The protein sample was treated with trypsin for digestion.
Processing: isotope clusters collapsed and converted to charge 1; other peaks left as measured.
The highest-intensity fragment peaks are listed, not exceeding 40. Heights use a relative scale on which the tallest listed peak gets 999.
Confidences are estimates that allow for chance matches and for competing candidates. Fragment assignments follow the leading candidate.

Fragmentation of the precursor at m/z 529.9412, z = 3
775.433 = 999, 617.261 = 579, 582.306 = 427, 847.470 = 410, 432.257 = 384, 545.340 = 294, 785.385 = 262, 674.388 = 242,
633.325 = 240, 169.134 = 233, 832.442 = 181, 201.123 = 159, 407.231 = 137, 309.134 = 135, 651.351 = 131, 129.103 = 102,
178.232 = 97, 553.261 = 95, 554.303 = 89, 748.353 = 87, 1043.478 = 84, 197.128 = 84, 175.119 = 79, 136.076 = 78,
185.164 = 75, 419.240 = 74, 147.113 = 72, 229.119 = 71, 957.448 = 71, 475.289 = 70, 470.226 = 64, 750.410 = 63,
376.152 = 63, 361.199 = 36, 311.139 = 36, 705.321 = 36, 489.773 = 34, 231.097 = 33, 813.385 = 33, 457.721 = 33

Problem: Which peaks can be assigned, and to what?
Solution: y1 = 175.12, y4 = 432.26, y5 = 545.34, y6 = 674.39, y7 = 775.43, b4 = 470.23, b5 = 617.26, b5++ = 309.13, b7 = 813.39, b8++ = 457.72, b9 = 1043.48, b5-CH4SO = 553.26, a7 = 785.39, PV-CO internal = 169.13, PV internal = 197.13, VT internal = 201.12, TE internal = 231.10

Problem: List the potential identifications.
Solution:
- KPDEM(ox)PVTELGSIR | 0.99

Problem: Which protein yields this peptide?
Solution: Uncharacterized protein LOC113494126 isoform X1 (LOC113494126, A0A7E5VIJ3, Trichoplusia ni), residues 3433 to 3446.

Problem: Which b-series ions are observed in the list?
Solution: b4, b5, b7, b8 and b9.

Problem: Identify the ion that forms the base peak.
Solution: The ion at m/z 775.433 is y7, corresponding to the last 7 residues (TELGSIR), charge 1+.